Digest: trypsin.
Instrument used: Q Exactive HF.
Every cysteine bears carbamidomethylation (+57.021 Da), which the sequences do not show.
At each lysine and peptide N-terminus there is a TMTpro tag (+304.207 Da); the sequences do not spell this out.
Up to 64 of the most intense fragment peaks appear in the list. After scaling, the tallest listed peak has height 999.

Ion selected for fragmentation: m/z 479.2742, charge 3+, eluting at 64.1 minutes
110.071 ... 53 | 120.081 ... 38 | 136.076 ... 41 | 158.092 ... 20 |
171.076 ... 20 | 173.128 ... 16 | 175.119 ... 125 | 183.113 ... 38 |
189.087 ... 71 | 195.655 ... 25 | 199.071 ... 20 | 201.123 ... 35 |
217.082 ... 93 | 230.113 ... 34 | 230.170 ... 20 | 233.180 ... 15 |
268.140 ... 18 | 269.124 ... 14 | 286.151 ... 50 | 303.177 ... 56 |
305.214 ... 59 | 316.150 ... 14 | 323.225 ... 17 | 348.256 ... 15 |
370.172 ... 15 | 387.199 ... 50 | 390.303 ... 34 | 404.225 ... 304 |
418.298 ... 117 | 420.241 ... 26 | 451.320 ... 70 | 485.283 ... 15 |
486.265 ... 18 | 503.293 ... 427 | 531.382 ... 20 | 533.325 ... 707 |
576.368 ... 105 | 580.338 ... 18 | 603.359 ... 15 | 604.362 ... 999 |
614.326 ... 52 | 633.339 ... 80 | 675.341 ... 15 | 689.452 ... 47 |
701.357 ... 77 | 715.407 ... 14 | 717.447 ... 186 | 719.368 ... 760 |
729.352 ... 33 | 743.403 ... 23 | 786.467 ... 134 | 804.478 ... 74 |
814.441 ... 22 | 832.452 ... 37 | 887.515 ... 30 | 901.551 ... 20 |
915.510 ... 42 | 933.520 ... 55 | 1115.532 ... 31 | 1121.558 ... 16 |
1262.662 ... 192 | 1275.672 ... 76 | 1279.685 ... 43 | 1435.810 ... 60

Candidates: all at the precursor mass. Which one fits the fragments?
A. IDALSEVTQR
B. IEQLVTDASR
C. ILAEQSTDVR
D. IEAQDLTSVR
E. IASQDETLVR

The peptide is IDALSEVTQR (A).

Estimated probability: 99%
Interpreted peaks: [(604.362, "b3+"), (719.368, "y6+"), (533.325, "b2+"), (503.293, "y4+"), (404.225, "y3+"), (717.447, "b4+"), (786.467, "b5-H2O+"), (175.119, "y1+"), (418.298, "b1+"), (576.368, "a3+"), (217.082, "internal-SE"), (701.357, "y6-H2O+"), (804.478, "b5+"), (189.087, "internal-SE-CO"), (1435.810, "prec+"), (305.214, "intact tag"), (303.177, "y2+"), (933.520, "b6+"), (614.326, "y5-H2O+"), (387.199, "y3-NH3+"), (286.151, "y2-NH3+"), (689.452, "a4+"), (915.510, "b6-H2O+"), (183.113, "internal-LS-H2O"), (832.452, "y7+"), (201.123, "internal-LS"), (230.113, "internal-TQ"), (390.303, "a1+"), (814.441, "y7-H2O+"), (158.092, "y1-NH3+"), (199.071, "internal-SE-H2O"), (486.265, "y4-NH3+"), (173.128, "internal-LS-CO"), (485.283, "y4-H2O+"), (316.150, "internal-SEV")]